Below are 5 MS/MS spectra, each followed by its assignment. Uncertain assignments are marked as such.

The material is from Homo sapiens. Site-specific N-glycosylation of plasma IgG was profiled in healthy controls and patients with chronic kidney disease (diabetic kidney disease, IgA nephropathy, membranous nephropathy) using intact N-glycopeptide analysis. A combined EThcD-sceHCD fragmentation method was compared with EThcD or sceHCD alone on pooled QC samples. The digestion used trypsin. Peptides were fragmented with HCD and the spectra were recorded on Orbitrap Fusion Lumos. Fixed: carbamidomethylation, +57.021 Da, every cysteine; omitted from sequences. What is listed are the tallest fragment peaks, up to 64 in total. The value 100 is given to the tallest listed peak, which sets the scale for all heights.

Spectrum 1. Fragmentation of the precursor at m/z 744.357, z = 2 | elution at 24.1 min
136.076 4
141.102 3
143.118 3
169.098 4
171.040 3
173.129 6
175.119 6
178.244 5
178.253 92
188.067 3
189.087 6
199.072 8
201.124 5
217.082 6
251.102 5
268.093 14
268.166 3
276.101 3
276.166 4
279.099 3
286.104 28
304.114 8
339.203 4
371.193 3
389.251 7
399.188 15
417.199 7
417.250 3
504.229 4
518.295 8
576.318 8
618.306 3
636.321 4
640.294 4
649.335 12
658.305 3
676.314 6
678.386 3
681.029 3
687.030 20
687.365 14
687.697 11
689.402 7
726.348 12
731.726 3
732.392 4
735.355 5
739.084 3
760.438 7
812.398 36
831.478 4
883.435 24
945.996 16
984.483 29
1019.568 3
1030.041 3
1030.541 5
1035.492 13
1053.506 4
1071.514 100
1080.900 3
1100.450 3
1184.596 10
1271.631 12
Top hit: DTSISTAYMELSR(+14.02) 40% or DTSISTAYME(+14.02)LSR 20%
The fragments leave the site open.
Fragment matches (best match): 1071.514 is y(9), 812.398 is y(6), 984.483 is y(8), 286.104 is b(3)-H2O, 883.435 is y(7), 399.188 is b(4)-H2O, 649.335 is y(5), 1271.631 is y(11), 1184.596 is y(10), 199.072 is b(2)-H2O, 304.114 is b(3), 518.295 is y(4), 389.251 is y(3), 417.199 is b(4), 189.087 is a(2), 676.314 is b(7), 173.129 is internal SI-CO, 217.082 is b(2), 735.355 is prec-H2O++, 201.124 is internal SI, 636.321 is y(11)++, 504.229 is b(5), 136.076 is Imm-Y, 276.166 is y(2), 1053.506 is y(9)-H2O, 658.305 is b(7)-H2O

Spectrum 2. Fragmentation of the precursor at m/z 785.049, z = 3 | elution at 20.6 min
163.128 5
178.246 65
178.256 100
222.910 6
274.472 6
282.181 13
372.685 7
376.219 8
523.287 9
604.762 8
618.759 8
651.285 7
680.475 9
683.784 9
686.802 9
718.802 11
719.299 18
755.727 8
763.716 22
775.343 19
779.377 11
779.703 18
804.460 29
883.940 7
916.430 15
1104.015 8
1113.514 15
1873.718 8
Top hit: KGDTFSCM(+15.99)VGHEALPLAFTQK 35%
Fragment matches: 804.460 is y(7), 763.716 is prec-CH4SO+++, 775.343 is b(14)++, 719.299 is b(13)++ M+1, 282.181 is internal ALP, 779.377 is prec-NH3+++, 718.802 is b(13)++, 523.287 is y(4), 1104.015 is b(20)++, 618.759 is b(11)++, 376.219 is y(3)

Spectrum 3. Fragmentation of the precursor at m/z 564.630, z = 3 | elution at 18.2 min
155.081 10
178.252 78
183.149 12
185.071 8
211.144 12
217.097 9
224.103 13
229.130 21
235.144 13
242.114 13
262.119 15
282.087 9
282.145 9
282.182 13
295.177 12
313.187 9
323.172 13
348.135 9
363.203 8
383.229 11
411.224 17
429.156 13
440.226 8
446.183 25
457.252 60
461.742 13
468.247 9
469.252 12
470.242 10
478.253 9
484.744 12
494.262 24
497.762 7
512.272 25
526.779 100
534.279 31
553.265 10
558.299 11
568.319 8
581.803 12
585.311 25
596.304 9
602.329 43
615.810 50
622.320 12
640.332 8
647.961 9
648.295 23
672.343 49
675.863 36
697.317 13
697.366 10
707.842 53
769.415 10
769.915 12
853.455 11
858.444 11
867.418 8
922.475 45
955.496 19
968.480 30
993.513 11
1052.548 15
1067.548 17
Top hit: TPAATKPEMTTTAKDK via the M+1 peak 40%
Fragment matches: 615.810 is b(12)++, 675.863 is y(12)++, 323.172 is b(4)-H2O, 558.299 is prec-H2O+++

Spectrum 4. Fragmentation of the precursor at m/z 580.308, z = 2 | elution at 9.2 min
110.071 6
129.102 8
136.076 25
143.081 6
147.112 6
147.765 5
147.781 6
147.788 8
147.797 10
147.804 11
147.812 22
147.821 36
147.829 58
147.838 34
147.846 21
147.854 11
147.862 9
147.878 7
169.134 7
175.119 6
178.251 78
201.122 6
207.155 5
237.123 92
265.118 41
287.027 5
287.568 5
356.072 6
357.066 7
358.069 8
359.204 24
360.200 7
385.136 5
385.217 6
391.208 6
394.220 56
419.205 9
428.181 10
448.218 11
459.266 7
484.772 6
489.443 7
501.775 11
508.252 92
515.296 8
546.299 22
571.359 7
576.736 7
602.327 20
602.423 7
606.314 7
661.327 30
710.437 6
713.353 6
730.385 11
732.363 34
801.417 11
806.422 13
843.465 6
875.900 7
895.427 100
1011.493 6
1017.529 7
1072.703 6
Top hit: AASSLQSGVPSR 90%
Fragment matches: 359.204 is y(3), 602.327 is y(6), 801.417 is b(9), 730.385 is y(7), 515.296 is y(5), 1017.529 is y(10), 143.081 is b(2), 713.353 is y(7)-NH3, 843.465 is y(8), 175.119 is y(1)

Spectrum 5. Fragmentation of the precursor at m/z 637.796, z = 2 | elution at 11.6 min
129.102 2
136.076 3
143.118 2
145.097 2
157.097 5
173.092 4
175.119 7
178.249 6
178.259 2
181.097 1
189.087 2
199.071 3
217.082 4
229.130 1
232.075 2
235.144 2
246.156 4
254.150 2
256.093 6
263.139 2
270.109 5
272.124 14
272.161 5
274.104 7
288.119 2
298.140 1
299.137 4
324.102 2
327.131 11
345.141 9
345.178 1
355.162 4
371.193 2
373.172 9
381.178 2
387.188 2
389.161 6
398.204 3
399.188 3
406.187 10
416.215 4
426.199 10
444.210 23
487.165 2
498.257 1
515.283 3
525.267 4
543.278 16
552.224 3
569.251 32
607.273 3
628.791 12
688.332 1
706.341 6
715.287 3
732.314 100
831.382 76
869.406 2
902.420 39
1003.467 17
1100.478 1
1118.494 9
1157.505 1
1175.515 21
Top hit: AE(+14.02)GTAVYYCAR 85%
Fragment matches: 732.314 is y(5), 831.382 is y(6), 902.420 is y(7), 569.251 is y(4), 444.210 is b(5), 1003.467 is y(8), 543.278 is b(6), 272.124 is b(3), 628.791 is prec-H2O++, 426.199 is b(5)-H2O, 406.187 is y(3), 373.172 is b(4), 175.119 is y(1), 706.341 is b(7), 389.161 is y(3)-NH3, 272.161 is internal TAV, 173.092 is internal TA, 416.215 is a(5), 355.162 is b(4)-H2O, 525.267 is b(6)-H2O, 246.156 is y(2), 136.076 is Imm-Y, 552.224 is y(4)-NH3, 515.283 is a(6), 715.287 is y(5)-NH3, 324.102 is internal YC, 487.165 is internal YYC, 869.406 is b(8), 235.144 is internal VY-CO, 263.139 is internal VY, 254.150 is internal TAV-H2O, 232.075 is internal CA, 145.097 is internal TA-CO, 688.332 is b(7)-H2O, 1100.478 is b(10), 345.178 is a(4), 229.130 is y(2)-NH3